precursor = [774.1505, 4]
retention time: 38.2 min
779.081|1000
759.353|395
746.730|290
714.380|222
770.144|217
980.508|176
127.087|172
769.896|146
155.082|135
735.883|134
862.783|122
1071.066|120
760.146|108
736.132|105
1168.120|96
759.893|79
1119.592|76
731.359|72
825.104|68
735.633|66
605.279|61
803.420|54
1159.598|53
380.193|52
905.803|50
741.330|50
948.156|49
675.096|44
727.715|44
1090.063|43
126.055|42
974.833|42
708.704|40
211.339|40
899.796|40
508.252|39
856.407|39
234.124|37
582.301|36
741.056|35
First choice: GPPQQGGHPPPPQGRPQGPPQQGGHPRPPR - highly likely
Modified residues: none
Mass error: +2.0 ppm
Backbone bonds with an ion: 9 of 29
From protein: Salivary acidic proline-rich phosphoprotein 1/2 (PRH1, P02810)
Location: 93-122
Protein's organism: Homo sapiens
Stretches of unproven order: G6-H8, P11-R15, P16-R30
Labelled peaks: 803.42 -> y15 2+ | 1071.07 -> y20 2+ | 714.38 -> y20 3+ | 1119.59 -> y21 2+ | 746.73 -> y21 3+ | 1168.12 -> y22 2+ | 779.08 -> y22 3+ | 862.78 -> y25 3+ | 948.16 -> y27 3+ | 980.51 -> y28 3+ | 735.63 -> y28 4+ | 759.89 -> y29 4+ | 155.08 -> b2 | 380.19 -> b4 | 508.25 -> b5 | 759.35 -> b8 | 856.41 -> b9 | 1159.60 -> y22-NH3 2+ | 234.12 -> b3-H2O | 127.09 -> a2 | 731.36 -> a8 | 769.90 -> prec-NH3 4+ | 605.28 -> int. PQQGGH | 735.88 -> y28 4+ isotope | 736.13 -> y28 4+ 2nd isotope | 760.15 -> y29 4+ isotope | 770.14 -> prec-NH3 4+ isotope

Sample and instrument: This sample is of Homo sapiens origin. The sample: material: stimulated saliva; extract: LysC and trypsin digest; method: nano-LC C18 reversed phase, Q Exactive HF, top12 DDA HCD. The data were collected using HCD fragmentation.